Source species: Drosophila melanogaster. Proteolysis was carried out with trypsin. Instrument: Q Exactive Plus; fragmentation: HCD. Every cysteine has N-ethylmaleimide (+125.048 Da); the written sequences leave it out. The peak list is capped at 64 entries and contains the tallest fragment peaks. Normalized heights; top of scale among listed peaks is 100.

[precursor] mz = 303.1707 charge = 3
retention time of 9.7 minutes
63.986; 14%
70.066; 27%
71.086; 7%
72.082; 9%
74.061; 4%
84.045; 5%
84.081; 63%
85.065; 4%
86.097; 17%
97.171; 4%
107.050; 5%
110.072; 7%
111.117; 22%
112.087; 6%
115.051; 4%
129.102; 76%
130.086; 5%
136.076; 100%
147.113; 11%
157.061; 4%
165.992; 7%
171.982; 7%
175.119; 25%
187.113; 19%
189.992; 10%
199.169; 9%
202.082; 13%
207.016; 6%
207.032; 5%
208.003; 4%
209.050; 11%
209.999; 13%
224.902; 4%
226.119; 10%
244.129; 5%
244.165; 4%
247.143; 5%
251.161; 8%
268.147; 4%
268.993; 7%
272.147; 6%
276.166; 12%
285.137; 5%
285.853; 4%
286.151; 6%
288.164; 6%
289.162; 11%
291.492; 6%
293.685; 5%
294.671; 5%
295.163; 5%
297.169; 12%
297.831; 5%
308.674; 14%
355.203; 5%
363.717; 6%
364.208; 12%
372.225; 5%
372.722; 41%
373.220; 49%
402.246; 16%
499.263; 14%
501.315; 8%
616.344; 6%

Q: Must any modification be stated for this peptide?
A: No.

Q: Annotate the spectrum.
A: 175.12 y1 +R, 276.17 y2 +T, 373.22 y3 +P, 187.11 y3^2+, 501.32 y4 +K, 251.16 y4^2+, 616.34 y5 +D, 308.67 y5^2+, 372.72 y6^2+ +K, 268.15 b4^2+, 363.72 y6-H2O^2+, 364.21 y6-NH3^2+, 297.17 prec-H2O^3+, 244.13 KD internal, 372.23 KDK internal, 70.07 imm P, 74.06 imm T, 84.08 imm K-NH3, 112.09 imm R-NH3, 136.08 imm Y

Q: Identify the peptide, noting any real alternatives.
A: YKDKPTR [high, 99%]

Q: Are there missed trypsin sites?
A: 1, after K2.

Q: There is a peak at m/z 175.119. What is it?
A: m/z 175.119, ion y1, the last residue (R), charge 1+.

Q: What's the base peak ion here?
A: The identity of the m/z 136.076 peak is imm Y: the immonium ion of tyrosine.